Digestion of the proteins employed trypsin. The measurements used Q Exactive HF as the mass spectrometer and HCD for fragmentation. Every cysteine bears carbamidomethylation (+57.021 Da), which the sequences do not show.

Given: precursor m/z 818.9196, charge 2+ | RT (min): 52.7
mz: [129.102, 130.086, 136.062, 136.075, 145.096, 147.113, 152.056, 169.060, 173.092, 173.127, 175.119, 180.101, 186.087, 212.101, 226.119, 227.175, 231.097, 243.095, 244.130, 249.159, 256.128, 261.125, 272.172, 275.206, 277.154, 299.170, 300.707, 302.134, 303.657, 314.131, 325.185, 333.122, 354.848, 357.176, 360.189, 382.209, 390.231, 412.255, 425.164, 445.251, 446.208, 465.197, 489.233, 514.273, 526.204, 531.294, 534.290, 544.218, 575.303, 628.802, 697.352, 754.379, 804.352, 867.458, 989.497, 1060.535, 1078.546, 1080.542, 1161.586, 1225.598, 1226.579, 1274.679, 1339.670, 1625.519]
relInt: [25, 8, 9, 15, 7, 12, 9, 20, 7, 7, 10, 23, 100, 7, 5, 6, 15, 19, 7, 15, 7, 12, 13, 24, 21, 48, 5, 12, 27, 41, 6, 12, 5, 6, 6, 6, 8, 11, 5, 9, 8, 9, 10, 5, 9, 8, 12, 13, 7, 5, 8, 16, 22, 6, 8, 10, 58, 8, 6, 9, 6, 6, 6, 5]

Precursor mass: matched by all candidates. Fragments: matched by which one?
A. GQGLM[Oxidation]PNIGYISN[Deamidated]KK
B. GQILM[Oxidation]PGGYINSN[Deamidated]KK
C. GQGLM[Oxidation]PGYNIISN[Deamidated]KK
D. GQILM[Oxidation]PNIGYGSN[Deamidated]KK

It is D, GQILM[Oxidation]PNIGYGSN[Deamidated]KK. Compare the matched b and y ions: 4 for A, 9 for B, 4 for C and 12 for D.

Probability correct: 0.98
What each peak is: y1-H2O = 129.102; y1-NH3 = 130.086; imm(Y) = 136.075; y1 = 147.113; b2-NH3 = 169.060; b2 = 186.087; internal PN = 212.101; internal IL = 227.175; internal N[Deamidated]K = 244.130; internal LM[Oxidation] = 261.125; y2 = 275.206; b3 = 299.170; internal PNI = 325.185; internal PNIG = 382.209; y3 = 390.231; b4 = 412.255; y5 = 534.290; y6 = 697.352; y7 = 754.379; y8 = 867.458; y10-H2O = 1060.535; y10 = 1078.546; y11-CH4SO = 1161.586; y11 = 1225.598; y12-CH4SO = 1274.679